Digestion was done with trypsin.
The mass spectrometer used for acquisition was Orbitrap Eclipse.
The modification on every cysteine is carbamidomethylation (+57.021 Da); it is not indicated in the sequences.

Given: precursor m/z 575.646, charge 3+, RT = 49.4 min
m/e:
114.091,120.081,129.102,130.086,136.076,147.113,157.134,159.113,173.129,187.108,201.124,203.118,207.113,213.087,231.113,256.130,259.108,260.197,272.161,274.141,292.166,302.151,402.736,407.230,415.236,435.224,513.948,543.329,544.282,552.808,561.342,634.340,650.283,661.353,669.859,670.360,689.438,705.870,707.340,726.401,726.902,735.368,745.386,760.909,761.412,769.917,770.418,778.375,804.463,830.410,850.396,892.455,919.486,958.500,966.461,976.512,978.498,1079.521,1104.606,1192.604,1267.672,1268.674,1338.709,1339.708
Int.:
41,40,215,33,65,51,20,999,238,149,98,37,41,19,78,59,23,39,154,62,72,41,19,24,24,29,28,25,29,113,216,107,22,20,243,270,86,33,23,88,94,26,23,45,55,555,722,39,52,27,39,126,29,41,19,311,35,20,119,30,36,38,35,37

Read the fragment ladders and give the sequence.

Since the precursor at m/z 575.646 has charge 3+, its neutral mass is 1723.916 Da.

Start at 19.018 (water plus a proton) and follow the y series from the C-terminus:
y1 147.113: +128.095 = K
y2 260.197: +113.084 = L/I
y(n) 561.342: +301.145 = residues not identified by this step
y(n) 689.438: +128.096 = K
y(n) 804.463: +115.025 = D
y(n) 919.486: +115.023 = D
y(n) 976.512: +57.026 = G
y(n) 1104.606: +128.094 = K
y(n) 1267.672: +163.066 = Y
y(n) 1338.709: +71.037 = A
Going from the last y ion to the whole peptide (MH+): 386.21 = residues not identified by this step

b series, N-terminal residue first, counted from a proton (1.007):
b2 187.108: +186.101 = possibly S + V
b3 274.141: +87.033 = S

Given the precursor mass, the b ion at 274.141 and the y ion at 1338.709 break bonds that are 113.08 apart: L/I

These singly charged ions give only part of the sequence: (186.101 Da)SLAYKGDDK(301.145 Da)LK. Each L may be isoleucine.

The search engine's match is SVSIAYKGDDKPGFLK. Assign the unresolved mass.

186.101 Da is SV, whose residues add up to 186.100.
301.145 Da is PGF, whose residues add up to 301.143.
The peptide's calculated mass is 1723.914 Da.

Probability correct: 0.99
Peaks accounted for: {"y1 +K": 147.11, "y2 +L": 260.20, "y5 +PGF": 561.34, "y6 +K": 689.44, "y7 +D": 804.46, "y7++": 402.74, "y8 +D": 919.49, "y9 +G": 976.51, "y10 +K": 1104.61, "y10++": 552.81, "y11 +Y": 1267.67, "y11++": 634.34, "y12 +A": 1338.71, "y12++": 669.86, "y13++ +I": 726.40, "y14++ +S": 769.92, "b2 +SV": 187.11, "b3 +S": 274.14, "y1-H2O": 129.10, "y1-NH3": 130.09, "y9-H2O": 958.50, "y14-H2O++": 760.91, "b3-H2O": 256.13, "a2": 159.11, "int. SI-CO": 173.13, "int. SI": 201.12, "int. SIA": 272.16, "int. YK": 292.17, "int. PGF": 302.15, "int. PGFL": 415.24, "int. SIAY": 435.22, "imm(F)": 120.08, "imm(Y)": 136.08, "y12++ iso1": 670.36, "y13++ iso1": 726.90, "y14-H2O++ iso1": 761.41, "y14++ iso1": 770.42, "y11 iso1": 1268.67, "y12 iso1": 1339.71}